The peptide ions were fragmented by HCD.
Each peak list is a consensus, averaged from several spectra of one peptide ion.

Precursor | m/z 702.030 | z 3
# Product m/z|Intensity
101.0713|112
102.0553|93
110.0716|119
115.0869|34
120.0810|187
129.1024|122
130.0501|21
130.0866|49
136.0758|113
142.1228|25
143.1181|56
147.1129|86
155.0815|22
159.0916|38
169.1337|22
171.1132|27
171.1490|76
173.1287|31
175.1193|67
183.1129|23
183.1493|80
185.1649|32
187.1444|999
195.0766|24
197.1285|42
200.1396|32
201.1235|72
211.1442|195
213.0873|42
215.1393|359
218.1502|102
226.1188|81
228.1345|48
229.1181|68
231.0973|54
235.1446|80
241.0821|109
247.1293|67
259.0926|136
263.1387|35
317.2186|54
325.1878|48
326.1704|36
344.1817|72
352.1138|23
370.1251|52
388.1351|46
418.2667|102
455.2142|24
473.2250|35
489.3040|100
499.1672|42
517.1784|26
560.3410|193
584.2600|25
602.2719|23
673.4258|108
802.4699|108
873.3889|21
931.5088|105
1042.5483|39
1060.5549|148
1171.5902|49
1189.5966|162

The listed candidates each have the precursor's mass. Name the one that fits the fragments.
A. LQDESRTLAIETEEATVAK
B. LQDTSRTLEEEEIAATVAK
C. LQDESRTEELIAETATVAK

Option B. Number of matched b and y ions: 5 for A, 11 for B and 5 for C.

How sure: 98%
Fragment ions: y6+ 560.3410; y11+ 1189.5966; y10+ 1060.5549; y1-H2O+ 129.1024; immonium Q 101.0713; y8+ 802.4699; y7+ 673.4258; y9+ 931.5088; y2+ 218.1502; y4+ 418.2667; y5+ 489.3040; immonium E 102.0553; y1+ 147.1129; y2-NH3+ 201.1235; int(TLE) 344.1817; y3+ 317.2186; int(EEE-H2O) 370.1251; y1-NH3+ 130.0866; y11-H2O+ 1171.5902; int(EEE) 388.1351; y10-H2O+ 1042.5483; int(TLE-H2O) 326.1704; int(TLEE) 473.2250; y2-H2O+ 200.1396; int(EEEE) 517.1784